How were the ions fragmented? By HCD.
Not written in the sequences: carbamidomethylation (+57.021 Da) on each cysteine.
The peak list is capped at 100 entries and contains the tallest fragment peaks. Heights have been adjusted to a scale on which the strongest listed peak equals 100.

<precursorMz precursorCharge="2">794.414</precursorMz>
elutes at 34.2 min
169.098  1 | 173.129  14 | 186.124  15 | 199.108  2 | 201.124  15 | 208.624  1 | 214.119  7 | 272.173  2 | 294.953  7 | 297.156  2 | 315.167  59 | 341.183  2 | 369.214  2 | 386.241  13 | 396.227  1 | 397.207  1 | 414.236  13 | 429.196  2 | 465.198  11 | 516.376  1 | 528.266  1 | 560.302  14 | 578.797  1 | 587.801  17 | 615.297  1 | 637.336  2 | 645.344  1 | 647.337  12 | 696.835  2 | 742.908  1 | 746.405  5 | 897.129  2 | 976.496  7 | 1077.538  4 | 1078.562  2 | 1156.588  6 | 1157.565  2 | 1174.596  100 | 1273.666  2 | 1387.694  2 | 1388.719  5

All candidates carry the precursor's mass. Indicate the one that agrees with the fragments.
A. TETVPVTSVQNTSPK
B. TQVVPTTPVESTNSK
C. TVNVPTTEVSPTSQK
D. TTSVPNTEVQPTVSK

C

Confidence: near certain
Ion assignments:
| m/z | ion |
|---|---|
| 1174.596 | y11 |
| 315.167 | b3 |
| 587.801 | y11^2 |
| 201.124 | b2 |
| 186.124 | internal-VN-CO |
| 173.129 | a2 |
| 560.302 | y5 |
| 414.236 | b4 |
| 386.241 | a4 |
| 647.337 | y6 |
| 214.119 | internal-VN |
| 976.496 | y9 |
| 1156.588 | y11-H2O |
| 746.405 | y7 |
| 1077.538 | y10 |
| 1273.666 | y12 |
| 297.156 | b3-H2O |
| 1157.565 | y11-NH3 |
| 429.196 | internal-PTTE |
| 637.336 | y12^2 |
| 199.108 | internal-PT |
| 528.266 | internal-PTTEV |
| 396.227 | b4-H2O |
| 578.797 | y11-H2O^2 |
| 397.207 | b4-NH3 |
| 615.297 | internal-PTTEVS |